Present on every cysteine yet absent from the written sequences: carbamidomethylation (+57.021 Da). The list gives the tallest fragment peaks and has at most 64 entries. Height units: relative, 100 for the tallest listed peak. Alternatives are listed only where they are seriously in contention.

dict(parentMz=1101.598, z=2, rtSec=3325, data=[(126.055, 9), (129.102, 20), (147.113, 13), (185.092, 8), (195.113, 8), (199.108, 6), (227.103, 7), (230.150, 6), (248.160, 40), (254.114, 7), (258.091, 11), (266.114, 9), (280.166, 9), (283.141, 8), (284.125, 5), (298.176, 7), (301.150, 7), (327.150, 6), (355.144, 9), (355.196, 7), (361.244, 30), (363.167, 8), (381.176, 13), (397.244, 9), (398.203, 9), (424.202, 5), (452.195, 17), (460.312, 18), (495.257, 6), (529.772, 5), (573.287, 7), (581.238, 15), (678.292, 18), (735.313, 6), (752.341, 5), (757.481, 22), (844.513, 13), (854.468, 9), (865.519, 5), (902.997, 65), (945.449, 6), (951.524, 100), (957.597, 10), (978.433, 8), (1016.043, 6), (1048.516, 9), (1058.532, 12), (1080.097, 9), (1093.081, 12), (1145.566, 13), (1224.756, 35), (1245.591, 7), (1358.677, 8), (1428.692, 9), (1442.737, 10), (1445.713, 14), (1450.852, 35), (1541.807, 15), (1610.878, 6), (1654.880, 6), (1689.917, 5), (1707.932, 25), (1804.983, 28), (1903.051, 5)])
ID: [+43.0058]-KEPPPCPEPGILSPSIVLTK [high]
Chemical formula: C99H164N24O30S
Theoretical neutral mass: 2201.1766 Da
Explained intensity: 82%
Bond coverage: 14 of 19
Source protein: Phosphatidylinositol 3,4,5-trisphosphate 5-phosphatase 1 (INPP5D, Q92835)
Position in protein: 1045-1064
Taxon: Homo sapiens
Peak annotations: 129.102 (y(1)-H2O), 147.113 (y(1)), 185.092 (SP internal), 195.113 (PP internal), 199.108 (EP-CO internal), 227.103 (EP internal), 230.150 (y(2)-H2O), 248.160 (y(2)), 258.091 (PC internal), 280.166 (LSP-H2O internal), 283.141 (b(2)-H2O), 284.125 (b(2)-NH3), 298.176 (LSP internal), 301.150 (b(2)), 355.144 (PPC internal), 361.244 (y(3)), 381.176 (b(3)-NH3), 397.244 (PSIV internal), 398.203 (b(3)), 452.195 (PPPC internal), 460.312 (y(4)), 495.257 (b(4)), 581.238 (PPCPE internal), 678.292 (PPPCPE internal), 735.313 (b(6)-NH3), 752.341 (b(6)), 757.481 (y(7)), 844.513 (y(8)), 854.468 (y(16) 2+), 902.997 (y(17) 2+), 951.524 (y(18) 2+), 957.597 (y(9)), 978.433 (b(8)), 1016.043 (y(19) 2+), 1093.081 (precursor-NH3 2+), 1224.756 (y(12)), 1245.591 (b(11)), 1358.677 (b(12)), 1428.692 (b(13)-NH3), 1445.713 (b(13)), 1450.852 (y(14)), 1610.878 (y(15)), 1689.917 (y(16)-H2O), 1707.932 (y(16)), 1804.983 (y(17))

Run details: The material is from Homo sapiens. The sample: clinical group: histologically normal; time: adult; material: natural killer cells; extract: basic reversed-phase peptide fractionation; method: basic reversed-phase fractionation, LTQ Orbitrap Elite; fraction: 01. Enzymatic digestion was performed using trypsin. Fragmentation: HCD.